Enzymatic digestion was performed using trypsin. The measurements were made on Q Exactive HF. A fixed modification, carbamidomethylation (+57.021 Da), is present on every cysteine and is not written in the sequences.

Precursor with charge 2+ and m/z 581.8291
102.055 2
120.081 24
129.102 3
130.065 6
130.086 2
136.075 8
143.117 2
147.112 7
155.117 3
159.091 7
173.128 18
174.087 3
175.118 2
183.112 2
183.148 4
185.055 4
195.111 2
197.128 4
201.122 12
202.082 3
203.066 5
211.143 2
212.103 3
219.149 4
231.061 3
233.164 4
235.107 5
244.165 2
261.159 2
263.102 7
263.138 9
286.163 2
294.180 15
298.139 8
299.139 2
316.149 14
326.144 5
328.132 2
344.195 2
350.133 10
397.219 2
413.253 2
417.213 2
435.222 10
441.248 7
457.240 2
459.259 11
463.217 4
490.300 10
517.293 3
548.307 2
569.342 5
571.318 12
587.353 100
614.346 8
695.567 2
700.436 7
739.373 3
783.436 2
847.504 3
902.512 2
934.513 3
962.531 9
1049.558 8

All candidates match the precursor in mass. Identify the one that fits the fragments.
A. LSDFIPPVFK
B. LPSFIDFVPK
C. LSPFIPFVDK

Choice A, LSDFIPPVFK. In terms of matched b and y ions, the counts are 11 for A, 5 for B and 4 for C.

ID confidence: secure
Ion assignments: y5+ (587.353); imm(F) (120.081); a2+ (173.128); y2+ (294.180); b3+ (316.149); b2+ (201.122); y4+ (490.300); a4+ (435.222); SDF internal (350.133); y8+ (962.531); y9+ (1049.558); b3-H2O+ (298.139); y1+ (147.112); DF internal (263.102); PPVF internal (441.248); y6+ (700.436); DF-CO internal (235.107); SD internal (203.066); IP-CO internal (183.148); b4+ (463.217); FI-CO internal (233.164); PV internal (197.128); SD-H2O internal (185.055); y1-H2O+ (129.102); y7+ (847.504); y1-NH3+ (130.086); FI internal (261.159); PP internal (195.111); b2-H2O+ (183.112); PVF internal (344.195); IP internal (211.143)